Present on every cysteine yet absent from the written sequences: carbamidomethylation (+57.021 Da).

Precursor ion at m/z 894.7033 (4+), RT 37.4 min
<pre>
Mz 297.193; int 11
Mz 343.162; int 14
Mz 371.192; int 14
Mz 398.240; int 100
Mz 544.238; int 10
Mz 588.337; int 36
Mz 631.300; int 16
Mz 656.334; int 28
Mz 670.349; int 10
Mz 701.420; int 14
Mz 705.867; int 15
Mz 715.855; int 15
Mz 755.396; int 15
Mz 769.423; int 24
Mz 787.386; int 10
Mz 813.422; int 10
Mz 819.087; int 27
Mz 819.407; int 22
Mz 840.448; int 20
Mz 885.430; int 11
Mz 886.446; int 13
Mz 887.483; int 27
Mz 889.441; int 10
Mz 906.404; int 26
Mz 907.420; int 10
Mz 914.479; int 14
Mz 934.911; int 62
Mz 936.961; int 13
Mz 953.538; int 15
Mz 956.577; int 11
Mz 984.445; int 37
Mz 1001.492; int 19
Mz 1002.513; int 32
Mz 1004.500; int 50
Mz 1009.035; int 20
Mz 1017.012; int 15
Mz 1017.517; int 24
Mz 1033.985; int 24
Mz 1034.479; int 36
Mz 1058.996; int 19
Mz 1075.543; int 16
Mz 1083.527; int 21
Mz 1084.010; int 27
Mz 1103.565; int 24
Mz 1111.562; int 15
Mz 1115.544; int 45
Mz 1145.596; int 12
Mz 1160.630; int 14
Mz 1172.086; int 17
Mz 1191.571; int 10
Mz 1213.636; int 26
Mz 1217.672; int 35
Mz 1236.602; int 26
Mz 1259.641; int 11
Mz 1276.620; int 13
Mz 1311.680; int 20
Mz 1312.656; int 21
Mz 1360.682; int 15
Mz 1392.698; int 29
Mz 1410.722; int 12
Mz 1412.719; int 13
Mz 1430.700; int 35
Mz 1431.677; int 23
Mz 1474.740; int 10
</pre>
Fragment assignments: 588.337 y6 | 701.420 y7 +L | 887.483 y9 +GE | 1002.513 y10 +D | 1103.565 y11 +T | 1430.700 y14 +PET | 715.855 y14^2 | 1474.740 y27^2 | 1017.517 b9 | 1145.596 b10 +Q | 1017.012 b18^2 | 1392.698 y26-NH3^2 | 297.193 PAK internal | 343.162 GGEV internal | 371.192 LEQ internal
Call: ITQDGIFLEQLEADPAKYLPETTDGELGGEVVK (strong, 90%)
Chemical formula: C159H251N37O56
Precursor mass error: -2.5 ppm
Intensity explained: 23%
Cleavages seen: 10 of 32
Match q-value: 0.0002
Protein match: Fumarate hydratase class I (fumB, Q1D7K8)
Species: Myxococcus xanthus
Probably mixed in: AVSAGAQAIALGDADVVVVGGMESMSNAPYISHTMR (4+, m/z 894.69): 631.300 y5 | 656.334 b8 | 769.423 b9 | 953.538 b11 | 1004.500 y8 | 1075.543 y9 | 1410.722 b16

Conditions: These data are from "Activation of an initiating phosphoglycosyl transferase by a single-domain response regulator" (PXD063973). Taxonomy: Myxococcus xanthus DK 1622. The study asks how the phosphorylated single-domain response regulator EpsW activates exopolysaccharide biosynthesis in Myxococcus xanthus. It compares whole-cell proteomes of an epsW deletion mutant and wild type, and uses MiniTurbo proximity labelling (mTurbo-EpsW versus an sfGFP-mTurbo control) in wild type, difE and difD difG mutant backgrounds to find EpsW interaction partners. The sample was digested using trypsin. Spectra were recorded on Orbitrap Exploris 480 using HCD fragmentation.